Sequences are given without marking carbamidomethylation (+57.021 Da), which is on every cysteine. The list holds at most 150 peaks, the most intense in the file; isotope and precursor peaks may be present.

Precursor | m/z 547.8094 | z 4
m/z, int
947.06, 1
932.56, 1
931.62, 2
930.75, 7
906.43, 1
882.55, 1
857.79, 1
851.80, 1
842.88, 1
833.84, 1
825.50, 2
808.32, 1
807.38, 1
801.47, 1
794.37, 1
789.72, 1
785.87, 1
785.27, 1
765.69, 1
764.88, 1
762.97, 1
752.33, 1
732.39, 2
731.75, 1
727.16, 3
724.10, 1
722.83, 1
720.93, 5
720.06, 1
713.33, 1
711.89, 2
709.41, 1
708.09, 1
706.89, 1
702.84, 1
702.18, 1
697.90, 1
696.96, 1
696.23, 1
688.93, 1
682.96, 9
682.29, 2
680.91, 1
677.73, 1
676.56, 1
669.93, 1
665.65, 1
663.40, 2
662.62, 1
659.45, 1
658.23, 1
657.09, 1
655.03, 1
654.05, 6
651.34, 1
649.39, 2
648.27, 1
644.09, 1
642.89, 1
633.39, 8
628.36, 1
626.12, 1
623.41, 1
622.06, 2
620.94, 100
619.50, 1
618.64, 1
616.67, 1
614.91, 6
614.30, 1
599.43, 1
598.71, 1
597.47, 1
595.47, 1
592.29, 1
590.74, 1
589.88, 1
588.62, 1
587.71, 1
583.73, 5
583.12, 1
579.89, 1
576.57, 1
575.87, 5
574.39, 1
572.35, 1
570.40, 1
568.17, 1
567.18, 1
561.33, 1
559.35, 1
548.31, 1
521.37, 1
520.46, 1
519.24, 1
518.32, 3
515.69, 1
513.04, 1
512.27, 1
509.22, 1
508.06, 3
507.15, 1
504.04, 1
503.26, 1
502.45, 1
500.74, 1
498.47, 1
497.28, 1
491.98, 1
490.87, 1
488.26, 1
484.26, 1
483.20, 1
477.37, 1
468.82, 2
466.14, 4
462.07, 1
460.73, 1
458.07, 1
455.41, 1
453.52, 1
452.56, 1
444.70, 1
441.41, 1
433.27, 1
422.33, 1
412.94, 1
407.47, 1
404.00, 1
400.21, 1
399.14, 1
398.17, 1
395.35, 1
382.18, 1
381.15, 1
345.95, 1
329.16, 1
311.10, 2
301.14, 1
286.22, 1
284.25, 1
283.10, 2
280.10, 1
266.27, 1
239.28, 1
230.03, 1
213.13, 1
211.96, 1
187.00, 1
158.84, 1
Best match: AASVPNADVVVAAAKKCLYIK 90%
Chemical formula: C98H166N26O28S
Backbone bonds with an ion: 3 of 20
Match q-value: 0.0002
Protein's organism: Schizosaccharomyces pombe
Residues whose order the peaks leave open: A1-S3, P5-V9, V10-K21
Peaks accounted for:
| m/z | ion |
|---|---|
| 930.75 | y17++ |
| 620.94 | y17+++ |
| 654.05 | y18+++ |
| 825.50 | b9 |
| 518.32 | y4-H2O |
| 311.10 | b4-H2O |
| 519.24 | y4-H2O isotope |

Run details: The sample is from Schizosaccharomyces pombe OY26. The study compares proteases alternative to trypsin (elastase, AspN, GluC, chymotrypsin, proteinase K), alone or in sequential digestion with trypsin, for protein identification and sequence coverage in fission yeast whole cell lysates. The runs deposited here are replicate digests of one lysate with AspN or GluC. Sample conditions: strain: oy26; material: whole cell lysate; extract: in-gel digest with GluC. Proteins were subjected to digestion with Glu-C. Peptides were fragmented with CID and the spectra were recorded on LTQ Orbitrap Elite. Expect fragment mass errors of up to 0.5 m/z.